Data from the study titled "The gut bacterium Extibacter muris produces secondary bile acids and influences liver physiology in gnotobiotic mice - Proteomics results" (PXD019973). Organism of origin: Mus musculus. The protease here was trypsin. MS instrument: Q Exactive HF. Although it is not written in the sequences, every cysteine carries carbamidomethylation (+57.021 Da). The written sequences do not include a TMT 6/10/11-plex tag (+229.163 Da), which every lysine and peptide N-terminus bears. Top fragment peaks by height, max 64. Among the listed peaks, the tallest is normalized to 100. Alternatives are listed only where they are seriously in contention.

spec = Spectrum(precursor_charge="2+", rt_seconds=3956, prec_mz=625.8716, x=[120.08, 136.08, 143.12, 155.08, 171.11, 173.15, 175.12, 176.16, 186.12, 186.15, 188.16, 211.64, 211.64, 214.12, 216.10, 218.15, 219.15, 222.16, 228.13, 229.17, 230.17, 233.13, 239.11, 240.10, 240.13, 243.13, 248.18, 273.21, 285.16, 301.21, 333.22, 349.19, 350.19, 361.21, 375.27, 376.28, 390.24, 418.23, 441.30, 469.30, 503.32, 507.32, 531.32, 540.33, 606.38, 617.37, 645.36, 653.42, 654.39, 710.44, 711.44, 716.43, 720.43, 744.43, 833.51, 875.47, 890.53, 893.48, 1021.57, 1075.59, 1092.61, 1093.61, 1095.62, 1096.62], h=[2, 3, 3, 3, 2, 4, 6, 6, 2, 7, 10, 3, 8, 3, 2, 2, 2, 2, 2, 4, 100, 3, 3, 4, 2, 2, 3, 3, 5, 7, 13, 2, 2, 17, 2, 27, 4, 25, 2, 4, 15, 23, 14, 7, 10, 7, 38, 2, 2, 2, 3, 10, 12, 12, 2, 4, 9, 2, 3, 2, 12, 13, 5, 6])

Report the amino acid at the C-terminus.
Lysine (K)

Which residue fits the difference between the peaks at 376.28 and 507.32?
The residue mass of methionine (M) is 131.04, which matches the gap of 131.04.

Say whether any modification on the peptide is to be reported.
No, nothing to report.

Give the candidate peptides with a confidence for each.
1) MGINVMK: confident

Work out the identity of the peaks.
ion	m/z
y1	376.28
y2	507.32
y3	606.38
y4	720.43
y5	833.51
y6	890.53
b1	361.21
b2	418.23
b3	531.32
b4	645.36
b5	744.43
b6	875.47
a1	333.22
a2	390.24
a3	503.32
a4	617.37
a5	716.43
GI-CO internal	143.12
GI internal	171.11
NV-CO internal	186.12
NV internal	214.12
IN internal	228.13
GIN internal	285.16
whole tag	230.17
Apparently also in the isolation window: APAAIGPYSQAVQVDR/3 at m/z 624.68, with y1 175.12, b3 469.30, b4 540.33, b5 653.42, b6 710.44